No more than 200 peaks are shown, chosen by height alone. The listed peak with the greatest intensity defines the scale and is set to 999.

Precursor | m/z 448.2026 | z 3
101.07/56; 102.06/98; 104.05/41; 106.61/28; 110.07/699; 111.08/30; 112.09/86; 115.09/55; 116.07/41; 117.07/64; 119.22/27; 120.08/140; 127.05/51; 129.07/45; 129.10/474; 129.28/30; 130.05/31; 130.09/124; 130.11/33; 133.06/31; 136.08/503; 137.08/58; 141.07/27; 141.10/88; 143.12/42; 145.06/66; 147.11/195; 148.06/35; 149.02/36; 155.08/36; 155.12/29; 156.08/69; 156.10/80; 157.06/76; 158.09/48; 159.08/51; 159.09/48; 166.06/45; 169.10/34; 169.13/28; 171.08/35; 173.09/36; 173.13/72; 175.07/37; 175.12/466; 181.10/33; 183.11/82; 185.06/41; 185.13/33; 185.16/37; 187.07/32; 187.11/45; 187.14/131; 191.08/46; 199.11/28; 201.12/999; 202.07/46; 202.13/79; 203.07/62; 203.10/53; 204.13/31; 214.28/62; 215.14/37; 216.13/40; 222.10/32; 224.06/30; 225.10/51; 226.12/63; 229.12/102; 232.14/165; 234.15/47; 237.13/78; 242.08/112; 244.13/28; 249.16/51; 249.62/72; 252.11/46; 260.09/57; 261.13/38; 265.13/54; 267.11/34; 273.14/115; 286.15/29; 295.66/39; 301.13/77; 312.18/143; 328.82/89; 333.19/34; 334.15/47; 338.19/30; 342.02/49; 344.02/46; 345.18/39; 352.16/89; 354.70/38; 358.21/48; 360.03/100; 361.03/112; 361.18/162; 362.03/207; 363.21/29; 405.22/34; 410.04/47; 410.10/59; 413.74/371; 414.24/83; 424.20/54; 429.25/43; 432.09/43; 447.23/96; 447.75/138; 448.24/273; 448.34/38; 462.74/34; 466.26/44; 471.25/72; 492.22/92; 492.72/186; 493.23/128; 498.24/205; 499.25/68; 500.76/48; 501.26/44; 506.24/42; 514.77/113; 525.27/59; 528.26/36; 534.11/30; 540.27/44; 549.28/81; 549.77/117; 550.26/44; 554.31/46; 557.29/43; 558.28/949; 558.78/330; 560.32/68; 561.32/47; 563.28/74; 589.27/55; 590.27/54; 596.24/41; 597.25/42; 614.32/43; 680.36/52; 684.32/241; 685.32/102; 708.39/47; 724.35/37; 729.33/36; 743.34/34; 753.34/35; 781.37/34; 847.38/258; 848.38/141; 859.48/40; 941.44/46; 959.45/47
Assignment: GSDVHYWHEGR
Estimated confidence: very high, 99%
PTMs: none; Explained intensity: 30%; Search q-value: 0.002; Source protein: Sorbitol dehydrogenase (DPMN_051094, A0A9D4HMZ2); Residues: 8-18; Order taken from the database: G1-S2
Fragment assignments: 175.12 y1 | 232.14 y2 | 361.18 y3 | 181.10 y3++ | 498.24 y4 | 249.62 y4++ | 684.32 y5 | 847.38 y6 | 424.20 y6++ | 492.72 y7++ | 145.06 b2 | 260.09 b3 | 158.09 y1-NH3 | 334.15 y5-NH3++ | 127.05 b2-H2O | 242.08 b3-H2O | 117.07 a2 | 352.16 int(DVH) | 102.06 Imm-E | 110.07 Imm-H | 112.09 Imm-R-NH3 | 136.08 Imm-Y | 159.09 Imm-W | 111.08 Imm-H iso1 | 137.08 Imm-Y iso1 | 493.23 y7++ iso1 | 499.25 y4 iso1 | 685.32 y5 iso1 | 848.38 y6 iso1

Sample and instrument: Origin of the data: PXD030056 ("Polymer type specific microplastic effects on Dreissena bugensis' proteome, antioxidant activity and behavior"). The sample under study is from Dreissena rostriformis bugensis. Cleaved with trypsin. The experiment used Q Exactive HF-X as its mass spectrometer.